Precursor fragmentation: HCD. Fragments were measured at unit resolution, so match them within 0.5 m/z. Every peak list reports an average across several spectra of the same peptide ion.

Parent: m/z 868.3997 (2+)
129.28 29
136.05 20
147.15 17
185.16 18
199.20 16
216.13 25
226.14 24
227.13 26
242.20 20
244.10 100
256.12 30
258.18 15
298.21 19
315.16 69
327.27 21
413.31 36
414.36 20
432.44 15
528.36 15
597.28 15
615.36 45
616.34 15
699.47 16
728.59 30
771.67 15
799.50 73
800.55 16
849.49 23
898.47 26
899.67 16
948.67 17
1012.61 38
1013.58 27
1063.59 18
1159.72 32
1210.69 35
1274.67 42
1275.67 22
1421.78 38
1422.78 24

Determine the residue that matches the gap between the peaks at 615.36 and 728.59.
Observed difference: 113.23. Matching residue: leucine or isoleucine (L/I). Residue mass: 113.08.

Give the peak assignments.
129.28 is y1-18, 147.15 is y1, 216.13 is a2, 226.14 is b2-18, 227.13 is b2-17, 244.10 is b2, 258.18 is y2-18, 298.21 is b3-17, 315.16 is b3, 413.31 is y3, 528.36 is y4, 597.28 is y5-18, 615.36 is y5, 616.34 is y5 M+1, 728.59 is y6, 799.50 is y7, 800.55 is y7 M+1, 898.47 is y8, 899.67 is y8 M+1, 1012.61 is y9, 1013.58 is y9 M+1, 1159.72 is y10, 1274.67 is y11, 1275.67 is y11 M+1, 1421.78 is y12, 1422.78 is y12 M+1

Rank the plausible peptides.
NEAFDFNVALSDHEK, high